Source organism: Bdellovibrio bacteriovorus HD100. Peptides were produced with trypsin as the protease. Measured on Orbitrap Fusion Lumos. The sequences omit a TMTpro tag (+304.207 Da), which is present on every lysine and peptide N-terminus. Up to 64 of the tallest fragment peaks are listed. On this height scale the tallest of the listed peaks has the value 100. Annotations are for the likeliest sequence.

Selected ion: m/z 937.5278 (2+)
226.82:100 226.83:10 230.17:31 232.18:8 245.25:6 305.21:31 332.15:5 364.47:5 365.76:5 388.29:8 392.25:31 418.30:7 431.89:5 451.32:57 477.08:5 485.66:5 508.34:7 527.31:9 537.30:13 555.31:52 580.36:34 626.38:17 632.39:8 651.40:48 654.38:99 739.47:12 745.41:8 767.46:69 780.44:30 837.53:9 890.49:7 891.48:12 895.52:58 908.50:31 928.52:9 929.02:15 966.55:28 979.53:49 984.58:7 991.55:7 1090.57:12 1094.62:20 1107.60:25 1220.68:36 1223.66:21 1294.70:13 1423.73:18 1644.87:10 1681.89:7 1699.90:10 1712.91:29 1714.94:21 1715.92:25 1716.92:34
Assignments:
m/z 451.32: y1
m/z 580.36: y2
m/z 651.40: y3
m/z 780.44: y4
m/z 908.50: y5
m/z 979.53: y6
m/z 1107.60: y7
m/z 1220.68: y8
m/z 392.25: b1
m/z 555.31: b2
m/z 654.38: b3
m/z 767.46: b4
m/z 895.52: b5
m/z 966.55: b6
m/z 1094.62: b7
m/z 1223.66: b8
m/z 1294.70: b9
m/z 1423.73: b10
m/z 890.49: y5-18
m/z 891.48: y5-17
m/z 1090.57: y7-17
m/z 537.30: b2-18
m/z 527.31: a2
m/z 626.38: a3
m/z 739.47: a4
m/z 928.52: parent-18^2
m/z 929.02: parent-17^2
m/z 305.21: tag ion
Potential peptides:
1) SYVLQAQEAEK (firm)
Elemental formula: C71[13C]14H138N16[15N]4O26
Calculated monoisotopic mass: 1873.0442 Da
Precursor mass error: -1.7 ppm
Share of listed intensity explained: 69%
From protein: RNA polymerase sigma factor SigA (rpoD, Q6MR57)